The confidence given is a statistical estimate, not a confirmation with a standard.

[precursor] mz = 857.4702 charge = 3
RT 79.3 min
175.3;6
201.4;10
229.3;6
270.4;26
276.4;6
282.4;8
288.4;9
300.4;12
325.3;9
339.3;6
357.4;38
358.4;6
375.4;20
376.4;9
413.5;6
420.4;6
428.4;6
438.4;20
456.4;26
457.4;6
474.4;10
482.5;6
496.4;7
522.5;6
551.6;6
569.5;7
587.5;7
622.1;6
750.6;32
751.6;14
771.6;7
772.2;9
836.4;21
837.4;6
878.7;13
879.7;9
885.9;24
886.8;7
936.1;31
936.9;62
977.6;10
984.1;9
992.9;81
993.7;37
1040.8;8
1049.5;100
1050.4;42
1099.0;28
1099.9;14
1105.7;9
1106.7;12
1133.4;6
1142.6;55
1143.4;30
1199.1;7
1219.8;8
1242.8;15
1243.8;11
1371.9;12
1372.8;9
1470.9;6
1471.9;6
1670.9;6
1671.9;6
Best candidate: SSISVILTVEAVEHQVKPMFVEK [confident, 99%]
Calculated monoisotopic mass: 2569.3826 Da
Explained intensity: 65%
Residues whose order the peaks leave open: S4-V5, P18-M19, E22-K23
Fragment assignments: 175.3 [b2], 270.4 [b3-18], 276.4 [y2], 288.4 [b3], 357.4 [y3-18 or b4-18], 375.4 [y3], 456.4 [b5-18], 457.4 [b5-18 13C], 474.4 [b5], 522.5 [y4], 569.5 [b6-18], 587.5 [b6], 622.1 [y10(2+)], 750.6 [y6], 751.6 [y6 13C], 771.6 [y13(2+)], 836.4 [y14(2+)], 878.7 [y7], 879.7 [y7 13C], 885.9 [y15(2+)], 936.1 [y16(2+)], 977.6 [y8], 992.9 [y17(2+)], 1049.5 [y18(2+)], 1099.0 [y19(2+) or b20(2+)], 1105.7 [y9], 1133.4 [y20-18(2+)], 1142.6 [y20(2+)], 1199.1 [y21(2+)], 1242.8 [y10], 1243.8 [y10 13C], 1371.9 [y11], 1372.8 [y11 13C], 1470.9 [y12], 1471.9 [y12 13C], 1670.9 [y14], 1671.9 [y14 13C]

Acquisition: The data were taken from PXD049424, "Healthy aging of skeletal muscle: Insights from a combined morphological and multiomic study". The sample derives from Homo sapiens. Conditions of this sample: material: skeletal muscle biopsy; clinical group: healthy (no neuromuscular disorder); extract: whole tissue protein lysate, tryptic digest. Proteins were proteolysed with trypsin. The measurements used Orbitrap Fusion Lumos as the mass spectrometer and HCD for fragmentation. Fragment tolerance: 0.5 m/z.